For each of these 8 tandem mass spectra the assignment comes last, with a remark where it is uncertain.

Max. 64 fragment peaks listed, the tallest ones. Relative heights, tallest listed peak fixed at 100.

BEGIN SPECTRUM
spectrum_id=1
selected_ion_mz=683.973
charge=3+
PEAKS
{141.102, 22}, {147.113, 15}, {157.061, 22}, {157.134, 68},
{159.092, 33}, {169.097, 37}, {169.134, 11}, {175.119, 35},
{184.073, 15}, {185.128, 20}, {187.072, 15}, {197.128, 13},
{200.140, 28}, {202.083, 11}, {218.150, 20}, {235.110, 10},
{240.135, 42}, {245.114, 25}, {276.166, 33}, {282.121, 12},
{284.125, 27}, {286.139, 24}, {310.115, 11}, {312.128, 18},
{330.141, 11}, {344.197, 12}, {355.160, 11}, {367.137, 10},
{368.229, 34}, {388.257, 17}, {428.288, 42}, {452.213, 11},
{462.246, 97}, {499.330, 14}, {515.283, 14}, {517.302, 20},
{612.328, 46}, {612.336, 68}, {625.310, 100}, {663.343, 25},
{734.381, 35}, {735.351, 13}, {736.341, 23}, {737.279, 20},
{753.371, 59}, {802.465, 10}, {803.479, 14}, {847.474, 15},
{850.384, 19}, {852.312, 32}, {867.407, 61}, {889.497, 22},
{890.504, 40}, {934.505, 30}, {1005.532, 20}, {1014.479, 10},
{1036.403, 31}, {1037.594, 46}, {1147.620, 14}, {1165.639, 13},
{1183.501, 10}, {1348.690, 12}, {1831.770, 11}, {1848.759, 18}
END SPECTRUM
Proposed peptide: ALN(+0.98)GHGPSADDFNQYWTR
Estimated probability: 85%
Other possibilities: something unlisted (15%)
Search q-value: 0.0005
Fragment ions: a_2 at 157.134, Imm-W at 159.092, y_1 at 175.119, b_2 at 185.128, y_2 at 276.166, internal-LN(+0.98)G at 286.139, internal-N(+0.98)GH at 310.115, internal-N(+0.98)GHG at 367.137, y_3 at 462.246, y_4 at 625.310, y_5-NH3 at 736.341, y_5 at 753.371, y_6-NH3 at 850.384, y_6 at 867.407, y_7 at 1014.479, b_12 at 1183.501, y_16-NH3 at 1848.759

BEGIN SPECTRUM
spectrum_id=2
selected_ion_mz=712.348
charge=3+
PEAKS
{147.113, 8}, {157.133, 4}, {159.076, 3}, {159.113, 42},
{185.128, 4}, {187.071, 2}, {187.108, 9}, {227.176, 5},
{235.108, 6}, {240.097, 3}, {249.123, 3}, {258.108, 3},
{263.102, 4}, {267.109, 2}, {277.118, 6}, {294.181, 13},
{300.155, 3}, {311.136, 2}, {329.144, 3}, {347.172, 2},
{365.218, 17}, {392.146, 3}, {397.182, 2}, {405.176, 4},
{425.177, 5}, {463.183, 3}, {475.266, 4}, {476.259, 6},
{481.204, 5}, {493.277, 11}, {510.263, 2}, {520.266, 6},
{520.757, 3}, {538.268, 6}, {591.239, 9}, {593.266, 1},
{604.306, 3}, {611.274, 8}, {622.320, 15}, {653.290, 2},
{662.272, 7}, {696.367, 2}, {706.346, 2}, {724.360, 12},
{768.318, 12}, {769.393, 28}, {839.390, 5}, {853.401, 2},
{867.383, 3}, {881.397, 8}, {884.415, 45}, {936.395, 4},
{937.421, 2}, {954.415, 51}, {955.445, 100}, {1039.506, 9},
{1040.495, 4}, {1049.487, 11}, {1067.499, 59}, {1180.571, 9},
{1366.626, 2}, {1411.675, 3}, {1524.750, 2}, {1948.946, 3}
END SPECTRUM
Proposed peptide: SVGTEHIDDIIADFEQAFK
Estimated probability: 99%
Other possibilities: n/a
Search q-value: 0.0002
Cleavage: one end was not made by the enzyme
Fragment ions: y_1 at 147.113, internal-IA-CO at 157.133, internal-GT at 159.076, a_2 at 159.113, internal-IA at 185.128, internal-AD at 187.071, b_2 at 187.108, internal-II at 227.176, internal-DF-CO at 235.108, internal-EQ-H2O at 240.097, internal-FE-CO at 249.123, internal-EQ at 258.108, internal-DF at 263.102, internal-EH at 267.109, internal-FE at 277.118, y_2 at 294.181, internal-IAD at 300.155, internal-EQA-H2O at 311.136, internal-EQA at 329.144, internal-QAF at 347.172, y_3 at 365.218, internal-DFE at 392.146, internal-FEQ at 405.176, internal-GTEH at 425.177, internal-ADFE at 463.183, y_4-H2O at 475.266, internal-HIDD at 481.204, y_4 at 493.277, b_6-H2O at 593.266, y_5-H2O at 604.306, b_6 at 611.274, y_5 at 622.320, a_7 at 696.367, y_12 2+ at 706.346, b_7 at 724.360, y_6 at 769.393, b_8 at 839.390, y_7-NH3 at 867.383, y_7 at 884.415, b_9-H2O at 936.395, b_9 at 954.415, y_8 at 955.445, a_10 at 1039.506, b_10-H2O at 1049.487, b_10 at 1067.499, b_11 at 1180.571, y_12 at 1411.675, y_13 at 1524.750, y_17 at 1948.946

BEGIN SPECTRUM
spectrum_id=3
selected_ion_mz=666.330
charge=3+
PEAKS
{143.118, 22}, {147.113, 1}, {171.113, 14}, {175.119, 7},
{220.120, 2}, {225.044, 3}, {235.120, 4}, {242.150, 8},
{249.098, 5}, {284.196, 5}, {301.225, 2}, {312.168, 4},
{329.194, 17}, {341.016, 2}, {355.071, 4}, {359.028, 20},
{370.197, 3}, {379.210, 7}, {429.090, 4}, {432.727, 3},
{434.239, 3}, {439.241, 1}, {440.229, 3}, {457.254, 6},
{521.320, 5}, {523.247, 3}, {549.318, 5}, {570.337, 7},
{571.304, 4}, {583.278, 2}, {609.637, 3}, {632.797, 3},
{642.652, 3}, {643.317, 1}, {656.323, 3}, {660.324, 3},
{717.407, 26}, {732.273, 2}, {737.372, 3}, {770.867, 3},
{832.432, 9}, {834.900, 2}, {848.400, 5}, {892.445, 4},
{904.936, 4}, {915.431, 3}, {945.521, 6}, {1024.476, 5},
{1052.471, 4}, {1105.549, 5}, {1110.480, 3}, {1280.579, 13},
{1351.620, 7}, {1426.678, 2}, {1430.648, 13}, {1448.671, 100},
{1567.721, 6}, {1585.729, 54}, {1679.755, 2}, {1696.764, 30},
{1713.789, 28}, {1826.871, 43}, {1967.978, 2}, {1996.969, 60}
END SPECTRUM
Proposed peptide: unassigned

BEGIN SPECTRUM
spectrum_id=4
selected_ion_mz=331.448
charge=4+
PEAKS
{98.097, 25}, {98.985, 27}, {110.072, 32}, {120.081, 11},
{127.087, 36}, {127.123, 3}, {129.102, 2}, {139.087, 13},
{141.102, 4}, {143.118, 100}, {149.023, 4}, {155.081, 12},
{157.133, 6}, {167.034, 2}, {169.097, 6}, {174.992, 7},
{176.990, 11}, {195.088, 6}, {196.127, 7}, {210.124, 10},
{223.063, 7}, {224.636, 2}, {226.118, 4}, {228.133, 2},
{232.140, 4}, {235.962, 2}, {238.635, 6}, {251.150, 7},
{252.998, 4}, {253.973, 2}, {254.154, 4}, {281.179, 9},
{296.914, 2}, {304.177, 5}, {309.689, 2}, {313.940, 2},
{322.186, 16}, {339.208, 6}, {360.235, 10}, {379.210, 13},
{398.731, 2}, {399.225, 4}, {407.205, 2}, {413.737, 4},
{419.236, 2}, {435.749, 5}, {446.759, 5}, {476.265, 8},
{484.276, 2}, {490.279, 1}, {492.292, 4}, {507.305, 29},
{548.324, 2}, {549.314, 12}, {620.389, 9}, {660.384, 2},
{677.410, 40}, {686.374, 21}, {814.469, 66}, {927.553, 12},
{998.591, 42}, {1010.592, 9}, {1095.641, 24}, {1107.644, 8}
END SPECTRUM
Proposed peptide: (+57.02)-IGPALHGLFGRK
Estimated probability: 65%
Other possibilities: something unlisted (35%)
Fragment ions: Imm-H at 110.072, Imm-F at 120.081, internal-GP-CO at 127.087, y_1-H2O at 129.102, internal-PA-CO at 141.102, a_1 at 143.118, internal-GP at 155.081, internal-PA at 169.097, internal-HG at 195.088, b_2-H2O at 210.124, internal-GPA at 226.118, b_2 at 228.133, internal-LH at 251.150, y_4 2+ at 254.154, internal-ALH at 322.186, y_6 2+ at 339.208, y_3 at 360.235, internal-ALHG at 379.210, y_7-NH3 2+ at 399.225, internal-PALHG at 476.265, y_4-NH3 at 490.279, y_4 at 507.305, y_10 2+ at 548.324, y_5 at 620.389, y_6-NH3 at 660.384, y_6 at 677.410, y_7 at 814.469, y_8 at 927.553, y_9 at 998.591, y_10 at 1095.641

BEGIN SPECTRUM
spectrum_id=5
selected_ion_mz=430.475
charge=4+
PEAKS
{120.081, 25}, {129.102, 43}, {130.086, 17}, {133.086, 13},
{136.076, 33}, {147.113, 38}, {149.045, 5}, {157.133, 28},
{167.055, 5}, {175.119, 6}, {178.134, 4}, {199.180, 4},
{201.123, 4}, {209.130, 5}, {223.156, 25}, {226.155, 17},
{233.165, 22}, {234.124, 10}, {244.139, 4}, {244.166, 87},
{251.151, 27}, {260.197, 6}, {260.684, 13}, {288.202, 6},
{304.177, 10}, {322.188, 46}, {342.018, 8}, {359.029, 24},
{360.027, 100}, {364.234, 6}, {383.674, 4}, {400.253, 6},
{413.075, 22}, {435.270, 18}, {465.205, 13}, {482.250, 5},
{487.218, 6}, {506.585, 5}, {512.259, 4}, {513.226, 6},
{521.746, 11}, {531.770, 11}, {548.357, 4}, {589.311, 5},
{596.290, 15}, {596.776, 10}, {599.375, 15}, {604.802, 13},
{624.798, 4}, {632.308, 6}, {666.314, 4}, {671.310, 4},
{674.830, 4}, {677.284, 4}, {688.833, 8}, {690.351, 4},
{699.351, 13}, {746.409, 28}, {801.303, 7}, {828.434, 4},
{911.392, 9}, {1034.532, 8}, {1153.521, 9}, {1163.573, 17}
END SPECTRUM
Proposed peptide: ALHIIELYAEQGVPK + a calcium ion in place of two protons (+37.947 Da) (site open)
Estimated probability: 90%
Other possibilities: n/a
Fragment ions: y_1-H2O at 129.102, y_1-NH3 at 130.086, Imm-Y at 136.076, y_1 at 147.113, a_2 at 157.133, internal-LH-CO at 223.156, y_2-H2O at 226.155, y_2 at 244.166, internal-LH at 251.151, b_3-H2O at 304.177, b_3 at 322.188, internal-LHI at 364.234, y_7 2+ at 383.674, y_4 at 400.253, b_4 at 435.270, y_8 2+ at 465.205, y_13 3+ at 512.259, y_9-NH3 2+ at 513.226, y_9 2+ at 521.746, b_5 at 548.357, b_10 2+ at 596.290, y_6-H2O at 677.284, b_12 2+ at 688.833, y_12-H2O 2+ at 690.351, y_12 2+ at 699.351, y_8-H2O at 911.392, y_10-H2O at 1153.521

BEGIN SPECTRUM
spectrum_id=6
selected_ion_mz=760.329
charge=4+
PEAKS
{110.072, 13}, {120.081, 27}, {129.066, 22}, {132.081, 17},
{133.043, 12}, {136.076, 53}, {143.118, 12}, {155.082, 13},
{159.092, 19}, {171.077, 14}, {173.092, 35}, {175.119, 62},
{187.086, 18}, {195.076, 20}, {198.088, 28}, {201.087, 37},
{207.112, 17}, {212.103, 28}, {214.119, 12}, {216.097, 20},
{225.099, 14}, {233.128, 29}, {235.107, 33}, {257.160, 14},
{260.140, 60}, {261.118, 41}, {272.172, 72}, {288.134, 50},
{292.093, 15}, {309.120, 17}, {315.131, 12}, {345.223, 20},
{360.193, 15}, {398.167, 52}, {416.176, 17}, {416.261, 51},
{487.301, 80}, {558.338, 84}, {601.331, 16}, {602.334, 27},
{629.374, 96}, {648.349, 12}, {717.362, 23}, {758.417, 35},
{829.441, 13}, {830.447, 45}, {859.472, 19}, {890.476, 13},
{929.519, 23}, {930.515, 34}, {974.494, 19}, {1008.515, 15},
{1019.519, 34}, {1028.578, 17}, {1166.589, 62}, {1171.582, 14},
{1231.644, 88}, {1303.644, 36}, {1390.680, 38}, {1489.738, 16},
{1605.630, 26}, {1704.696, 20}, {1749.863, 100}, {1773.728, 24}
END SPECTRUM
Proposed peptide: NPNFLYGINDC(+57.02)STAVC(+57.02)AEDTEAAAAAVR plus a calcium ion in place of two protons (+37.947 Da), site not determined
Estimated probability: 40%
Other possibilities: something unlisted (60%)
Fragment ions: Imm-F at 120.081, Imm-C(cam) at 133.043, Imm-Y at 136.076, y_1 at 175.119, b_2-NH3 at 195.076, b_2 at 212.103, internal-AAA at 214.119, y_2-NH3 at 257.160, b_3-NH3 at 309.120, y_3 at 345.223, y_4 at 416.261, y_5 at 487.301, y_6 at 558.338, y_7 at 629.374, y_8 at 758.417, y_9 at 859.472, y_10 at 974.494, b_14 at 1605.630, b_15 at 1704.696

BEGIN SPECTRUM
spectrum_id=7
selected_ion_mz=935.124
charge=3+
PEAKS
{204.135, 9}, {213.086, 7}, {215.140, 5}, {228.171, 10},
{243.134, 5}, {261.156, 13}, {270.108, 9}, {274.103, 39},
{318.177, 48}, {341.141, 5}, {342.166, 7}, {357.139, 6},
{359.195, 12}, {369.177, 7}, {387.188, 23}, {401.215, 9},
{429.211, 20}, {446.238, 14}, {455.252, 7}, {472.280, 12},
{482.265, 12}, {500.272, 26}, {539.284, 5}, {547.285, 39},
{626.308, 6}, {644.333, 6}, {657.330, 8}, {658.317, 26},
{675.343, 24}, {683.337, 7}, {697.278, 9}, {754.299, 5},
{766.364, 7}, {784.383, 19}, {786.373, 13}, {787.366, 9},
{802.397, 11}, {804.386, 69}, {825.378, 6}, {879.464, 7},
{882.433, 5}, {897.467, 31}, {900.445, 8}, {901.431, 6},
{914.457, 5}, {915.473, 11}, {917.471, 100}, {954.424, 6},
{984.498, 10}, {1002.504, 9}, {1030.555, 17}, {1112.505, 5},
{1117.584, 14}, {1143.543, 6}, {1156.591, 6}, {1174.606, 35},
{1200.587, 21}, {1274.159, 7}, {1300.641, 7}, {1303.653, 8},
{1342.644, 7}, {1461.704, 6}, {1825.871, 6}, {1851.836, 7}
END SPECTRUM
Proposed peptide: unknown

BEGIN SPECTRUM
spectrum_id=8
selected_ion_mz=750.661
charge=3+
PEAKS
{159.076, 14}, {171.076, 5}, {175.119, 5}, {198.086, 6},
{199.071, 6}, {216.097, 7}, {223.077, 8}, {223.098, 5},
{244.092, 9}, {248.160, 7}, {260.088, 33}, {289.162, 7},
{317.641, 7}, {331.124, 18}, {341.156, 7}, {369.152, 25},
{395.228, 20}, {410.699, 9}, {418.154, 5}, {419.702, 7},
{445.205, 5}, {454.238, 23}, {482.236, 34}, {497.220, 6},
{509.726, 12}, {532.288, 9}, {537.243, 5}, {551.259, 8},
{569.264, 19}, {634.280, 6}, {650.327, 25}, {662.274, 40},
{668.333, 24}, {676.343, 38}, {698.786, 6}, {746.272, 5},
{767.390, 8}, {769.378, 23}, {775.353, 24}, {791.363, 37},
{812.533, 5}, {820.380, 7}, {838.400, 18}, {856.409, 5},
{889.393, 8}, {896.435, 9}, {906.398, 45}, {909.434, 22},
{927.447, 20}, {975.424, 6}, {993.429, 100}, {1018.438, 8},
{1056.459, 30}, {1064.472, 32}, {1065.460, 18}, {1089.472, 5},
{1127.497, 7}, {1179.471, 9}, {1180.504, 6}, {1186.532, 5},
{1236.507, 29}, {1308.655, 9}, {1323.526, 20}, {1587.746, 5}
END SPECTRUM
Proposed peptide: GSSHISVTSASGDASDDGSHFTK
Estimated probability: 90%
Other possibilities: n/a
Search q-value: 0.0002
Cleavage: one end was not made by the enzyme
Fragment ions: internal-SA at 159.076, internal-ASG-H2O at 198.086, internal-ASG at 216.097, internal-GDA at 244.092, y_2 at 248.160, internal-SGD at 260.088, internal-ASGD at 331.124, a_4 at 341.156, b_4 at 369.152, y_3 at 395.228, b_9-H2O 2+ at 419.702, a_5 at 454.238, b_5 at 482.236, y_9 2+ at 497.220, y_4 at 532.288, b_6-H2O at 551.259, b_6 at 569.264, b_7-H2O at 650.327, y_13 2+ at 662.274, b_7 at 668.333, y_6 at 676.343, b_8 at 769.378, y_7 at 791.363, b_9-H2O at 838.400, b_9 at 856.409, y_8 at 906.398, b_10-H2O at 909.434, b_10 at 927.447, y_9-H2O at 975.424, y_9 at 993.429, y_10 at 1064.472, y_11 at 1179.471, b_13 at 1186.532, y_12 at 1236.507, y_13 at 1323.526

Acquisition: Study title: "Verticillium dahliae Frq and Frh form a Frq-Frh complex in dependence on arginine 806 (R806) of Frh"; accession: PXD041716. The sample comes from Verticillium dahliae JR2. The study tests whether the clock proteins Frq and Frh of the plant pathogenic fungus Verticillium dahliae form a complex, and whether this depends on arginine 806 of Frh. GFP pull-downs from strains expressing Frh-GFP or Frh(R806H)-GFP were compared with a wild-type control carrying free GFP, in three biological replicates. Proteins were cut into peptides with trypsin. Spectra from Q Exactive HF. Processing: isotope clusters collapsed and converted to charge 1; other peaks left as measured.